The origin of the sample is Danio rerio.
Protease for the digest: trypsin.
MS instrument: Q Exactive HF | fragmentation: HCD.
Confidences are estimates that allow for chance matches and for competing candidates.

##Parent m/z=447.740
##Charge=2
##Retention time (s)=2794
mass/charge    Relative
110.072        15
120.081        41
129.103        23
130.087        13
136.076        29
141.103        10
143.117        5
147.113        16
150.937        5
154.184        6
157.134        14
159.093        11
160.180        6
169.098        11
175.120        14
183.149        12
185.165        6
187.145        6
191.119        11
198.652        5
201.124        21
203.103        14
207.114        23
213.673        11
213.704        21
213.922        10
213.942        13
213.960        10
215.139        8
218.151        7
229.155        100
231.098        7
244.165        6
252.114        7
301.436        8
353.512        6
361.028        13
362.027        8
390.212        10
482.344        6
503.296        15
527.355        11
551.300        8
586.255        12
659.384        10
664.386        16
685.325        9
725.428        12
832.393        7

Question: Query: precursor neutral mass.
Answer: It comes to 893.465 Da, via (m/z − 1.00728) × 2.

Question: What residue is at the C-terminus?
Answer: Lysine, K.

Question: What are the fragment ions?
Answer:
147.11 → y1 +K
218.15 → y2 +A
551.30 → y4 +FW
664.39 → y5 +I
231.10 → b2 +TE
129.10 → y1-H2O
130.09 → y1-NH3
201.12 → y2-NH3
203.10 → a2
120.08 → immonium F
159.09 → immonium W

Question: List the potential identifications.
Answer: TEIFWAK, probability 90%

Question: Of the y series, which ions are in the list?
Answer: y1, y2, y4 and y5.

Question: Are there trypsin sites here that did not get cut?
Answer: No missed sites.